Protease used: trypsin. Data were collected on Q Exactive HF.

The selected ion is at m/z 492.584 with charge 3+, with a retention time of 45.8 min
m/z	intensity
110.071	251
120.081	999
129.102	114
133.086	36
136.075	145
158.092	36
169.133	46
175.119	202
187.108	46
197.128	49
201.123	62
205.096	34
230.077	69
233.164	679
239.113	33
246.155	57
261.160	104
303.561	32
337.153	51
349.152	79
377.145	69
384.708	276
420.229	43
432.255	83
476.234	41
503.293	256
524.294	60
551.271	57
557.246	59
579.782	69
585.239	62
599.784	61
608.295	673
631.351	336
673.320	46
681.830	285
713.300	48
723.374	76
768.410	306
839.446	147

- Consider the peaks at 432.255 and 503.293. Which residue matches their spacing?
  The spacing of 71.038 matches alanine (A), whose residue mass is 71.037.

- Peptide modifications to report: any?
  Negative.

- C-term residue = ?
  That is arginine (R).

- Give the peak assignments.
  110.071 -> H immonium | 120.081 -> F immonium | 158.092 -> y1-NH3 | 175.119 -> y1 | 187.108 -> int(SV) | 205.096 -> int(FG) | 230.077 -> int(GGD) | 233.164 -> a2 | 246.155 -> y2 | 261.160 -> b2 | 377.145 -> int(FGGD) | 384.708 -> y7^2+ | 420.229 -> y8^2+ | 432.255 -> y4 | 503.293 -> y5 | 551.271 -> y10^2+ | 579.782 -> y11^2+ | 599.784 -> y12-NH3^2+ | 608.295 -> y12^2+ | 631.351 -> y6 | 673.320 -> y13-NH3^2+ | 681.830 -> y13^2+ | 768.410 -> y7 | 839.446 -> y8

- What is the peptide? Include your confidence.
  1. LFGGDFAHQASVAR (99%)

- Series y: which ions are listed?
  y1, y2, y4, y5, y6, y7, y8, y10, y11, y12 and y13.

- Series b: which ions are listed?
  b2.

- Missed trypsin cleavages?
  No.